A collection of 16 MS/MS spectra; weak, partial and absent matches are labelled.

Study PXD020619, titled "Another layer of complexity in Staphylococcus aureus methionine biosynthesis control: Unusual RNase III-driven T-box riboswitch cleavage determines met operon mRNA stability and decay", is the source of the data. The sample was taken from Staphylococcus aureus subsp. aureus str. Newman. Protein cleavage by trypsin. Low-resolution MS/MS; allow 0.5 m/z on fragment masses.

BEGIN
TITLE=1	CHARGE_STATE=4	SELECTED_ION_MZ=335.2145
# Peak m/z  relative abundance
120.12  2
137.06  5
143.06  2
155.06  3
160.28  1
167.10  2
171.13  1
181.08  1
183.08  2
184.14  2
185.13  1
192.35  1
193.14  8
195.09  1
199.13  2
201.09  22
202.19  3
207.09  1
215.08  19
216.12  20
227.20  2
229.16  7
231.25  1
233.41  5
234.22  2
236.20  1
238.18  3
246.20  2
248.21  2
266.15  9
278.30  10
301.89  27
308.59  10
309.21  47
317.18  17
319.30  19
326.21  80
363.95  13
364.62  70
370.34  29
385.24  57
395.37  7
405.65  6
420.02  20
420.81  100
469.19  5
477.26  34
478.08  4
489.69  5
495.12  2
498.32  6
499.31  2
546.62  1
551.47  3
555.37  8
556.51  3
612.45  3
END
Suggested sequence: DILK(+8)R(+10)PVITEK(+8) - confident
Chemical formula: C41[13C]18H106N8[15N]8O17
Precursor mass error: +0.0 ppm
Fragment annotation:
155.06 y1
385.24 y3
193.14 y3++
498.32 y4
555.37 y9++
229.16 b2
420.81 b7++
477.26 b8++
266.15 y2-H2O
201.09 a2
499.31 y4 isotope

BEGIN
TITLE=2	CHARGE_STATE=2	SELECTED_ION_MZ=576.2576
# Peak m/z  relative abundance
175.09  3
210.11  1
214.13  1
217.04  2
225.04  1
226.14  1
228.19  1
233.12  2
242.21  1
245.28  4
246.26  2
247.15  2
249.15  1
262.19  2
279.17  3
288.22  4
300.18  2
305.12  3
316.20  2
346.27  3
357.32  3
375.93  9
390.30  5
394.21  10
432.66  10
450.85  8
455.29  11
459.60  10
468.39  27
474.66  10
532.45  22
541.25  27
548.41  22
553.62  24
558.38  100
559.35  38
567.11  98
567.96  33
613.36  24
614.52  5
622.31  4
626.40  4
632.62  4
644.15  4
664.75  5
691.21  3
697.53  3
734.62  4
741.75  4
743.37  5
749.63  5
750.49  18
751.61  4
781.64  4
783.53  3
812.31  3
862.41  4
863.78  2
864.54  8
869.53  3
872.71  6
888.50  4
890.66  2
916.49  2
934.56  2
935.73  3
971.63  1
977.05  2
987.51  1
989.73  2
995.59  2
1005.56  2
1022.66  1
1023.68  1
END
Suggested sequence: TDANHSYTSR - confident
Chemical formula: C46H70N16O19
Precursor mass error: +0.3 ppm
Fragment annotation:
175.09 y1
262.19 y2
613.36 y5
750.49 y6
375.93 y6++
864.54 y7
432.66 y7++
468.39 y8++
217.04 b2
288.22 b3
626.40 b6
890.66 b8
245.28 y2-NH3
346.27 y3-NH3
459.60 y8-H2O++
567.11 precursor-H2O++
614.52 y5 isotope
751.61 y6 isotope

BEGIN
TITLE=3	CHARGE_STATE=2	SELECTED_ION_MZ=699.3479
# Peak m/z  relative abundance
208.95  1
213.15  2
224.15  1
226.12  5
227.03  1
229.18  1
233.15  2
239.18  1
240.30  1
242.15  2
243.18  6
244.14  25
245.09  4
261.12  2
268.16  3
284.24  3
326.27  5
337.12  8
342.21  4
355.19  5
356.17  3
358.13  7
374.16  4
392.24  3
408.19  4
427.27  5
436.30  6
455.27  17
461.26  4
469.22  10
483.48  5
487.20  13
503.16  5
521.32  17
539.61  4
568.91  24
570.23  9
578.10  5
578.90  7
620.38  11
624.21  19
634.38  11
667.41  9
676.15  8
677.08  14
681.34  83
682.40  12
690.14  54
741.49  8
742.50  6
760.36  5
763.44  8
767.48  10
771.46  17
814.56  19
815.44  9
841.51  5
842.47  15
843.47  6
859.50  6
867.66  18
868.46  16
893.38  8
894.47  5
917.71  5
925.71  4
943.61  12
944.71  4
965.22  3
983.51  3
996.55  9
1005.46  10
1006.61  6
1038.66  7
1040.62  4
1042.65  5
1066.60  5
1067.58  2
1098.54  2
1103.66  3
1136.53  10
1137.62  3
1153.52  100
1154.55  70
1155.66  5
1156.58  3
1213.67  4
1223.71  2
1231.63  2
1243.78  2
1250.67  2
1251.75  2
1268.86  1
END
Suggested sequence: FLMYAHFQDPK with an M+1 precursor - fairly confident
Chemical formula: C67H93N15O16S
Fragment annotation:
244.14 y2
487.20 y4
634.38 y5
771.46 y6
842.47 y7
1005.46 y8
1136.53 y9
568.91 y9++
261.12 b2
392.24 b3
763.44 b6
1153.52 b9
1250.67 b10
226.12 y2-H2O
342.21 y3-NH3
469.22 y4-H2O
1231.63 y10-H2O
243.18 b2-H2O
374.16 b3-H2O
233.15 a2
690.14 precursor-H2O++
843.47 y7 isotope
1006.61 y8 isotope
1137.62 y9 isotope
1154.55 b9 isotope
1251.75 b10 isotope

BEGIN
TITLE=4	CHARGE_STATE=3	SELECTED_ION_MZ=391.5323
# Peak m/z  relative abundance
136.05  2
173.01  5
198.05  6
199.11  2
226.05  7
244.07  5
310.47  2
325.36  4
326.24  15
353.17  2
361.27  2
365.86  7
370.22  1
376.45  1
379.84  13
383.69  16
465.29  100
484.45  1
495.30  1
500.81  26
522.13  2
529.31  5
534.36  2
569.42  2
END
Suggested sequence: DGAYDIHFVK(+8) - confident
Chemical formula: C48[13C]6H77N11[15N]2O16
Precursor mass error: -0.2 ppm
Fragment annotation:
326.24 y5++
383.69 y6++
465.29 y7++
529.31 y9++
173.01 b2
244.07 b3
522.13 b5
226.05 b3-H2O
500.81 y8++ or b9-H2O++

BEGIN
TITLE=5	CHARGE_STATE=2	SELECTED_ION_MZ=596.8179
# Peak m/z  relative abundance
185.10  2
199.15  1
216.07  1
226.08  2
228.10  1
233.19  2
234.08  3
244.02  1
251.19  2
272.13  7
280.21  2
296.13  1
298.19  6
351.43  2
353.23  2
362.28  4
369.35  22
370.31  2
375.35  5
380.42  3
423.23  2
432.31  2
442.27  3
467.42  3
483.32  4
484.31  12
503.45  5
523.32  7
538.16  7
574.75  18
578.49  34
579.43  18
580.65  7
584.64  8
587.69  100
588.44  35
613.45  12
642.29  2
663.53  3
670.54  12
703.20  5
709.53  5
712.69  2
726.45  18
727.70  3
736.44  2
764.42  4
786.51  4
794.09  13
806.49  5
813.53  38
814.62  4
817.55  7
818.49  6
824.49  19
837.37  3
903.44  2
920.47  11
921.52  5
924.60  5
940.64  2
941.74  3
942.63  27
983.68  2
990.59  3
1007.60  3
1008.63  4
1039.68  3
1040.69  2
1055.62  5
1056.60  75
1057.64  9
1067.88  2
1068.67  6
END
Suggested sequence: K(+8)NESLEDALR(+10) - confident
Chemical formula: C36[13C]12H83N9[15N]6O19
Precursor mass error: -0.2 ppm
Fragment annotation:
185.10 y1
369.35 y3
484.31 y4
613.45 y5
726.45 y6
813.53 y7
942.63 y8
1056.60 y9
251.19 b2
380.42 b3
824.49 b7
1008.63 b9
924.60 y8-H2O
1039.68 y9-NH3
233.19 b2-H2O
362.28 b3-H2O
806.49 b7-H2O
990.59 b9-H2O
587.69 precursor-H2O++
370.31 y3 isotope
814.62 y7 isotope
1057.64 y9 isotope

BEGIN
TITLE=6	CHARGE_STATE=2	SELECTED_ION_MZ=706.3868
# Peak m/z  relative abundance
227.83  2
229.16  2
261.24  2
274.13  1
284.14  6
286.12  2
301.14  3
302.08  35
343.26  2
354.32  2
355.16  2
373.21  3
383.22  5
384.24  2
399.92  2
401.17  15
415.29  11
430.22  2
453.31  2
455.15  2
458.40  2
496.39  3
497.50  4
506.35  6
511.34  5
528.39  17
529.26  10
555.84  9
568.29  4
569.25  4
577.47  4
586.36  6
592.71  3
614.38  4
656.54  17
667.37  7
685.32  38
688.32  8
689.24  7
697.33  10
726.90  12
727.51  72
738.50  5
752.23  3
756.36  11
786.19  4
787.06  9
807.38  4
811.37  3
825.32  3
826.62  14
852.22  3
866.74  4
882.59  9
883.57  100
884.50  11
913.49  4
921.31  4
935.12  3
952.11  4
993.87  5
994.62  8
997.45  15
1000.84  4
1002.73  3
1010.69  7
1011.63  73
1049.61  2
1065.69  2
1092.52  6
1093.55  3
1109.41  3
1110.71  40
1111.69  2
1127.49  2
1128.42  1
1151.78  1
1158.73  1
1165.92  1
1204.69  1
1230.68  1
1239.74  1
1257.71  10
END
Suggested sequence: DGEVQGVAQLLFK(+8) - confident
Chemical formula: C57[13C]6H102N14[15N]2O20
Precursor mass error: -0.6 ppm
Fragment annotation:
415.29 y3
528.39 y4
656.54 y5
727.51 y6
826.62 y7
883.57 y8
1011.63 y9
506.35 y9++
1110.71 y10
555.84 y10++
302.08 b3
401.17 b4
529.26 b5
586.36 b6
685.32 b7
756.36 b8
997.45 b10
1257.71 b12
994.62 y9-NH3
284.14 b3-H2O
383.22 b4-H2O
568.29 b6-H2O
569.25 b6-NH3
667.37 b7-H2O
738.50 b8-H2O
1092.52 b11-H2O
274.13 a3
373.21 a4
697.33 precursor-H2O++
1111.69 y10 isotope

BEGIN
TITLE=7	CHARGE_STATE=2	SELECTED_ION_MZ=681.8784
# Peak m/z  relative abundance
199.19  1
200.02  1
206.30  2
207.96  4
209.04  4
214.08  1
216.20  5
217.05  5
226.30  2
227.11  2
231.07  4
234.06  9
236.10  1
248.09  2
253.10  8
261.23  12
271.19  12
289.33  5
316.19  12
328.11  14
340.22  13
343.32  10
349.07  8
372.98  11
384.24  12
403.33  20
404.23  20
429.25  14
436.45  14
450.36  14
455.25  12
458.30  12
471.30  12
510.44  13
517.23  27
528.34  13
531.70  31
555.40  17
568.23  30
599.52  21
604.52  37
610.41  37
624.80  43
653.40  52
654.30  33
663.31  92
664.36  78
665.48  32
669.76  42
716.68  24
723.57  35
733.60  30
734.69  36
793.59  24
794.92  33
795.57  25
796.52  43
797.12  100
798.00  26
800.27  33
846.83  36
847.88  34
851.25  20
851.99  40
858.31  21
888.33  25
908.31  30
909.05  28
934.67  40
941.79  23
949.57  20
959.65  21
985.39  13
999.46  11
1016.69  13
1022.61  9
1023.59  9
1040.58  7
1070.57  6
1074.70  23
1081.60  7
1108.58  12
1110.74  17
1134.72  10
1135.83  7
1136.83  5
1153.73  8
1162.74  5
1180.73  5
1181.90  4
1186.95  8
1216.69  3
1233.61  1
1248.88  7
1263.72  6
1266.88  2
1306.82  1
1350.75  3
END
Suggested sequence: (+26)-VYDLLETVGLSK - leaning
Fragment annotation:
234.06 y2
604.52 y6
733.60 y7
846.83 y8
1074.70 y10
289.33 b2
517.23 b4
1016.69 b9
1216.69 b11
216.20 y2-H2O
271.19 b2-H2O
261.23 a2
404.23 b3 or y4
941.79 y9-H2O or b8-H2O
959.65 b8 or y9

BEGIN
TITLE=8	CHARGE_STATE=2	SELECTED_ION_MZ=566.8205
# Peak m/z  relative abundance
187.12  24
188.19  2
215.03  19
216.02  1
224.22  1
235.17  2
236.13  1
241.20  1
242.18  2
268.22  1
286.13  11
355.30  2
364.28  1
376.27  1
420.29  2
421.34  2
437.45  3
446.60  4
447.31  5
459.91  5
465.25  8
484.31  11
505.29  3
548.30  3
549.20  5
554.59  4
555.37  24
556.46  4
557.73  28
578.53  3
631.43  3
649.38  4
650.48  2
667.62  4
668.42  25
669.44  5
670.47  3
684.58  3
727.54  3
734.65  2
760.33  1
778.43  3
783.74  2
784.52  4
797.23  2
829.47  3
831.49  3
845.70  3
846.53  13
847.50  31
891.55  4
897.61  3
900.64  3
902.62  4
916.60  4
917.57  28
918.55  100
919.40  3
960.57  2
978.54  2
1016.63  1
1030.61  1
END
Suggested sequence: FVTTVTELSK(+8) - fairly confident
Chemical formula: C45[13C]6H85N9[15N]2O17
Precursor mass error: -0.2 ppm
Fragment annotation:
242.18 y2
355.30 y3
484.31 y4
684.58 y6
548.30 b5
649.38 b6
778.43 b7
891.55 b8
978.54 b9
631.43 b6-H2O
557.73 precursor-H2O++
650.48 b6 isotope

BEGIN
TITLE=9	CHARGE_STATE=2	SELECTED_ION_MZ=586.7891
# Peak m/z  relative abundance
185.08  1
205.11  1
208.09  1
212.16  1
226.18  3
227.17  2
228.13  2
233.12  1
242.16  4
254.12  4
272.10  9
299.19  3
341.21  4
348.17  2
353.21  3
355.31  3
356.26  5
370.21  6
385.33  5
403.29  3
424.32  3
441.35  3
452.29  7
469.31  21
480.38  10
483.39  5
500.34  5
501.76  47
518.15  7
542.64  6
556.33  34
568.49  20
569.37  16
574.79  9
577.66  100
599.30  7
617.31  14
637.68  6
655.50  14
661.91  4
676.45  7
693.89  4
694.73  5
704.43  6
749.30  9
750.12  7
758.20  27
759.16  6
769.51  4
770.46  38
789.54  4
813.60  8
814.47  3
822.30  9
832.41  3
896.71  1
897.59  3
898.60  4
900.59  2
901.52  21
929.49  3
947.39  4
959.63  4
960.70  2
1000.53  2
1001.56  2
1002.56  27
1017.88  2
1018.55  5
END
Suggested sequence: GITMDVSQDAK(+8) - confident
Chemical formula: C41[13C]6H81N11[15N]2O19S
Precursor mass error: +0.2 ppm
Fragment annotation:
226.18 y2
341.21 y3
469.31 y4
556.33 y5
655.50 y6
770.46 y7
901.52 y8
1002.56 y9
501.76 y9++
272.10 b3
403.29 b4
518.15 b5
617.31 b6
704.43 b7
832.41 b8
947.39 b9
1018.55 b10
452.29 y4-NH3
254.12 b3-H2O
385.33 b4-H2O
500.34 b5-H2O
599.30 b6-H2O
929.49 b9-H2O
1000.53 b10-H2O
1001.56 b10-NH3
577.66 precursor-H2O++

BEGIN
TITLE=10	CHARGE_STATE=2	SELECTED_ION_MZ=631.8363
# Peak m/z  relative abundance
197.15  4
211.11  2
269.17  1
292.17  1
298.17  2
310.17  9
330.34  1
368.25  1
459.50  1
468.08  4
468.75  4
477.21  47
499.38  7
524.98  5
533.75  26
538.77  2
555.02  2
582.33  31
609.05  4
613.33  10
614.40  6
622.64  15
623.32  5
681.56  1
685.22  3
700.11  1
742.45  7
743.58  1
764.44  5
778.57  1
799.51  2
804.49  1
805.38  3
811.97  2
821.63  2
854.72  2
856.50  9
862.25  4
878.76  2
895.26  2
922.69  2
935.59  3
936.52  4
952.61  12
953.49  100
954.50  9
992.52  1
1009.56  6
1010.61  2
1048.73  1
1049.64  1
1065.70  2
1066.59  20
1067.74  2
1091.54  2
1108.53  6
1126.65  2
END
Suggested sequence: VPLPNGGEMNVK(+8) - confident
Chemical formula: C48[13C]6H91N13[15N]2O17S
Precursor mass error: +0.0 ppm
Fragment annotation:
368.25 y3
499.38 y4
742.45 y7
856.50 y8
953.49 y9
477.21 y9++
1066.59 y10
533.75 y10++
582.33 y11++
197.15 b2
310.17 b3
764.44 b8
1009.56 b10
1108.53 b11
935.59 y9-H2O
936.52 y9-NH3
622.64 precursor-H2O++
743.58 y7 isotope
954.50 y9 isotope
1010.61 b10 isotope
1067.74 y10 isotope

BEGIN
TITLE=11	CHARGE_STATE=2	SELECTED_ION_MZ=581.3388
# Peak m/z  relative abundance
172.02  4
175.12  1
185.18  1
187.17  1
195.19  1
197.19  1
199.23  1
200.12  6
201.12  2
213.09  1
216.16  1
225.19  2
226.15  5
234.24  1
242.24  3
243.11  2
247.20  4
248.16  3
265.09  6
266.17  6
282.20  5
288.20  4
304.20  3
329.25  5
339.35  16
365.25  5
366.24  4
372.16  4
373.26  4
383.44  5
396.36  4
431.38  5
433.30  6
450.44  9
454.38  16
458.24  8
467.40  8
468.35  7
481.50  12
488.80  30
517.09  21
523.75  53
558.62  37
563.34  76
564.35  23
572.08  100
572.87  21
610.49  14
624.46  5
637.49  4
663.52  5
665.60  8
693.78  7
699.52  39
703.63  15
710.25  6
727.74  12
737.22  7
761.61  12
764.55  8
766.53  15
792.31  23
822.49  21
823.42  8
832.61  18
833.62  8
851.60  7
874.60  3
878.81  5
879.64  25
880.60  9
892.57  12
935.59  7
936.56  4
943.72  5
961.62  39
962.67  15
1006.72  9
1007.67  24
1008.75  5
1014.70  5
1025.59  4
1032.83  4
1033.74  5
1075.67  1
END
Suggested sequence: DR(+10)GLNVTIQK(+8) - confident
Chemical formula: C36[13C]12H86N10[15N]6O16
Precursor mass error: -0.2 ppm
Fragment annotation:
396.36 y3
523.75 y9++
282.20 b2
339.35 b3
665.60 b6
766.53 b7
879.64 b8
1007.67 b9
266.17 y2-NH3
637.49 a6
851.60 a8
572.08 precursor-H2O++
1008.75 b9 isotope

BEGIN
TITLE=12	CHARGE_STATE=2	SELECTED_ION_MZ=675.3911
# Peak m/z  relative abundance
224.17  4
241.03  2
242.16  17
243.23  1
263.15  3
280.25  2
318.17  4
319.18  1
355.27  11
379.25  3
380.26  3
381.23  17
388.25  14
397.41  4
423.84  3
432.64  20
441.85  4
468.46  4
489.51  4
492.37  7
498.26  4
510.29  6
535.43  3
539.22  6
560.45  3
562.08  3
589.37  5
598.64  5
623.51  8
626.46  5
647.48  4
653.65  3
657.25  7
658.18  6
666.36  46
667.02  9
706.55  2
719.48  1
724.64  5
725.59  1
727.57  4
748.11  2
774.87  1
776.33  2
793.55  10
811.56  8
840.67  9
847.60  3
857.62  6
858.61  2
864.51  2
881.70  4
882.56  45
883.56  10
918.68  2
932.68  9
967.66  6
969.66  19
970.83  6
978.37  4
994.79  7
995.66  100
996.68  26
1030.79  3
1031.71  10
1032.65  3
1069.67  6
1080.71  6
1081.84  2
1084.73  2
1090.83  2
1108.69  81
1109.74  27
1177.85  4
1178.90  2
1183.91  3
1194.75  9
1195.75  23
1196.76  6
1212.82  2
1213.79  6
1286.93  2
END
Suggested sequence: R(+10)VDELTSALISK(+8) - confident
Chemical formula: C45[13C]12H102N10[15N]6O20
Precursor mass error: -0.3 ppm
Fragment annotation:
242.16 y2
355.27 y3
468.46 y4
626.46 y6
727.57 y7
840.67 y8
969.66 y9
1084.73 y10
381.23 b3
510.29 b4
623.51 b5
811.56 b7
882.56 b8
995.66 b9
1108.69 b10
1195.75 b11
224.17 y2-H2O
492.37 b4-H2O
706.55 b6-H2O
793.55 b7-H2O
864.51 b8-H2O
967.66 a9
1080.71 a10
666.36 precursor-H2O++
883.56 b8 isotope
970.83 y9 isotope
996.68 b9 isotope
1109.74 b10 isotope
1196.76 b11 isotope

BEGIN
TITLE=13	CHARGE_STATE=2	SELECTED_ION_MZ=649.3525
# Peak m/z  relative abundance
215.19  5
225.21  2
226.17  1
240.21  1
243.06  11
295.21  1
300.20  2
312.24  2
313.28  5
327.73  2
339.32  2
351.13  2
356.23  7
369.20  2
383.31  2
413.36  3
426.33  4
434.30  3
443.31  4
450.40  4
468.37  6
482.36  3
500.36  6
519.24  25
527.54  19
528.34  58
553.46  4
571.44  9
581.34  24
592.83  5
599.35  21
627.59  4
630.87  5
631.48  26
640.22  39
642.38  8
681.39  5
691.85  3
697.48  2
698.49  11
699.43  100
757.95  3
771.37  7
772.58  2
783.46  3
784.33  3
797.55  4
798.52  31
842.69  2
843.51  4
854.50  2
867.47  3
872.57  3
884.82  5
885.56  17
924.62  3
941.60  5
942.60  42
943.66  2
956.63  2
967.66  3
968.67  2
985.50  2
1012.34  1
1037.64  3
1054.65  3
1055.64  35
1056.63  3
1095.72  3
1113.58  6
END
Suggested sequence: LELGSVGDTIQR(+10) - confident
Chemical formula: C48[13C]6H94N12[15N]4O20
Precursor mass error: -0.7 ppm
Fragment annotation:
313.28 y2
426.33 y3
527.54 y4
642.38 y5
699.43 y6
798.52 y7
885.56 y8
443.31 y8++
942.60 y9
1055.64 y10
528.34 y10++
592.83 y11++
243.06 b2
356.23 b3
413.36 b4
500.36 b5
599.35 b6
771.37 b8
872.57 b9
985.50 b10
1113.58 b11
295.21 y2-H2O
681.39 y6-H2O
867.47 y8-H2O
924.62 y9-H2O
1037.64 y10-H2O
225.21 b2-H2O
482.36 b5-H2O
581.34 b6-H2O
854.50 b9-H2O
967.66 b10-H2O
1095.72 b11-H2O
215.19 a2
571.44 a6
640.22 precursor-H2O++
943.66 y9 isotope
968.67 b10-H2O isotope
1056.63 y10 isotope

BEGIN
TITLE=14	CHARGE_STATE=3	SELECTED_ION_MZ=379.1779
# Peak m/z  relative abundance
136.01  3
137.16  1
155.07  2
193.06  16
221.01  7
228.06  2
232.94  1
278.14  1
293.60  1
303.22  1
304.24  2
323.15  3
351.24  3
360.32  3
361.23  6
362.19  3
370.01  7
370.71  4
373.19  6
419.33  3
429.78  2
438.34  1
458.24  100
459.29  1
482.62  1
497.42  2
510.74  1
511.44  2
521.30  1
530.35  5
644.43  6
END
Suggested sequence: GYGEYFPHR(+10) - tentative
Fragment annotation:
419.33 y3
429.78 y6++
458.24 y7++
360.32 y8+++
221.01 b2
304.24 y2-H2O
193.06 a2
136.01 Y immonium

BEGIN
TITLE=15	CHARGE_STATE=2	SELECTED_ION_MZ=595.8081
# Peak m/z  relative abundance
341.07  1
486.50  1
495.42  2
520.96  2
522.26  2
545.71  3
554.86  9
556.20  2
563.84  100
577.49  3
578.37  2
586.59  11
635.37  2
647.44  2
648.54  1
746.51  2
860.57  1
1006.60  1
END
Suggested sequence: R(+10)LM(ox)EISSYR(+10) - leaning
Fragment annotation:
635.37 y5
746.51 y6-H2O
586.59 precursor-H2O++

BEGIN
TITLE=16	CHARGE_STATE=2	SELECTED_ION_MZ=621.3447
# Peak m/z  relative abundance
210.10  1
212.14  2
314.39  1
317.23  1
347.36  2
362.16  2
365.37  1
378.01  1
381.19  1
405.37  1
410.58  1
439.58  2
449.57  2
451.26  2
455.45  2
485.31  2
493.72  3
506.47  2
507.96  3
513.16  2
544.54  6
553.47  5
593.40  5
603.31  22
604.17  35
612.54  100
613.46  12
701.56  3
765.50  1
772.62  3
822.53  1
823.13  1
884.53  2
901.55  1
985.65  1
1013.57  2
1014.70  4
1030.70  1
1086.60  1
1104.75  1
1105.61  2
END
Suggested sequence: QVIEASHK(+8)EGK(+8) - confident
Chemical formula: C40[13C]12H88N12[15N]4O18
Precursor mass error: +0.2 ppm
Fragment annotation:
212.14 y2
701.56 y6
772.62 y7
1014.70 y9
507.96 y9++
544.54 b10++
1013.57 b9-NH3
612.54 precursor-H2O++